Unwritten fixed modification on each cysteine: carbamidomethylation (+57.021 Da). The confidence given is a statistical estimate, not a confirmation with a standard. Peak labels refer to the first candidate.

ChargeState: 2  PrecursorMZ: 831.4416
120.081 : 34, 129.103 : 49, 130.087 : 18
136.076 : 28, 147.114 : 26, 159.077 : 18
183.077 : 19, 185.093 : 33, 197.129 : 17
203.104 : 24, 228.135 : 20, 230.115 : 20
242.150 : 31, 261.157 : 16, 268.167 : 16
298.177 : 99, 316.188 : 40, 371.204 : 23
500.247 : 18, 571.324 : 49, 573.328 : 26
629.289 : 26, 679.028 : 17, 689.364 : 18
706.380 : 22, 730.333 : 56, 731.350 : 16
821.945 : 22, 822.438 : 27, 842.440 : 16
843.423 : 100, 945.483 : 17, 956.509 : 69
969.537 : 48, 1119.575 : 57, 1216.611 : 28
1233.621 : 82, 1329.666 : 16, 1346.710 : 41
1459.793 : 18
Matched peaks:
mz,ion
843.423,y7
298.177,b3-18
1233.621,y10
956.509,y8
1119.575,y9
730.333,y6
129.103,y1-18
1346.710,y11
316.188,b3
185.093,b2-18
136.076,Y immonium
822.438,prec-18^2+
629.289,y5
147.114,y1
203.104,b2
371.204,y3
706.380,b6
228.135,int LN
130.087,y1-17
500.247,y4
1459.793,y12
1329.666,y11-17
Peptide call: TTLLNYILTEQ(deam)HSK
Confidence in the match: very high
Other possibilities: none found
Mods: deamidation on Q11
Observed mass: 1660.869 Da

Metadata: The sample was obtained from Homo sapiens. The proteins underwent trypsin digestion. Fragmentation = HCD.